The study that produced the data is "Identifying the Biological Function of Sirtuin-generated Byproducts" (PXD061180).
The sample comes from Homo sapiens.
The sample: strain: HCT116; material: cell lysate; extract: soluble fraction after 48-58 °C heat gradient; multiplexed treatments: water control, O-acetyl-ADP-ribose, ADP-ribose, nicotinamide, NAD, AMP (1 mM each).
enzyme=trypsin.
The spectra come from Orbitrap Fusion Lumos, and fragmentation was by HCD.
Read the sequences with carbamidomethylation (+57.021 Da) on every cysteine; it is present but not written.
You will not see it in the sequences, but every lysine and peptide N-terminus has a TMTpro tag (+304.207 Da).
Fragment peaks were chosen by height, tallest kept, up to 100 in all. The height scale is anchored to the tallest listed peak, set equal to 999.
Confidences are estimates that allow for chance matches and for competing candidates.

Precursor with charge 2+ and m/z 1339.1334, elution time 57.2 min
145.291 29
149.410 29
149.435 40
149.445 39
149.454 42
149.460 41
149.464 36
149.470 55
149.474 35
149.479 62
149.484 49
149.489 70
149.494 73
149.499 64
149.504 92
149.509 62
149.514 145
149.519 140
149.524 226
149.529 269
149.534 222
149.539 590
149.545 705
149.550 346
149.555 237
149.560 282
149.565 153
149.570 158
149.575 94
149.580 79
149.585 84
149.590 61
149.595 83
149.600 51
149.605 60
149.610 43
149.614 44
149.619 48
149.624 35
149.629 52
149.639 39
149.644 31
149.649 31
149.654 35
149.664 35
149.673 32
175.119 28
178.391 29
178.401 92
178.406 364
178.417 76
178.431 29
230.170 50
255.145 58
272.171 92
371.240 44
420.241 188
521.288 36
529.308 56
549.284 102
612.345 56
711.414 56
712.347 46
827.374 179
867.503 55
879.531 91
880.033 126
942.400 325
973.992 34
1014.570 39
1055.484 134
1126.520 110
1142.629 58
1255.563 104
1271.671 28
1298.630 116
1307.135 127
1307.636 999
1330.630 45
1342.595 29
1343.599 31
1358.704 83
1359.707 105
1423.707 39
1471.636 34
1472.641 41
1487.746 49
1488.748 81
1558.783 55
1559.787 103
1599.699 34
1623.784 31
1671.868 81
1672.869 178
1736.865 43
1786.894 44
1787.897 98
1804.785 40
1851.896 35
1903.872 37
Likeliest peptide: DEYDDLAESEQFGVVM[Oxidation]GTVPR, probability 0.99
Modified residues: oxidation on M16
Chemical formula: C109[13C]7H178N26[15N]2O42S
Calculated mass: 2676.2550 Da
Share of listed intensity explained: 26%
Bonds covered: 15 of 20
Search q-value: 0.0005
Organism: Homo sapiens
Residues whose order the peaks leave open: F12-M16, G17-T18
Peak annotations: b5 at 942.400 | b1 at 420.241 | b4 at 827.374 | b6 at 1055.484 | parent-CH4SO²⁺ at 1307.135 | b7 at 1126.520 | y13-CH4SO M+1 at 1359.707 | b8 at 1255.563 | y15-CH4SO M+1 at 1559.787 | b2 at 549.284 | y2 at 272.171 | y13-CH4SO at 1358.704 | y16-CH4SO at 1671.868 | y14-CH4SO M+1 at 1488.748 | y2-NH3 at 255.145 | y11-CH4SO at 1142.629 | y6-CH4SO at 612.345 | y7-CH4SO at 711.414 | y5 at 529.308 | y15-CH4SO at 1558.783 | y9-CH4SO at 867.503 | y14-CH4SO at 1487.746 | b3 at 712.347 | parent-NH3²⁺ at 1330.630 | y3 at 371.240 | y17-CH4SO at 1786.894 | b10 M+1 at 1472.641 | y10-CH4SO at 1014.570 | a2 at 521.288 | b10 at 1471.636 | b11 at 1599.699 | b9 M+1 at 1343.599 | b9 at 1342.595 | y12-CH4SO at 1271.671 | y1 at 175.119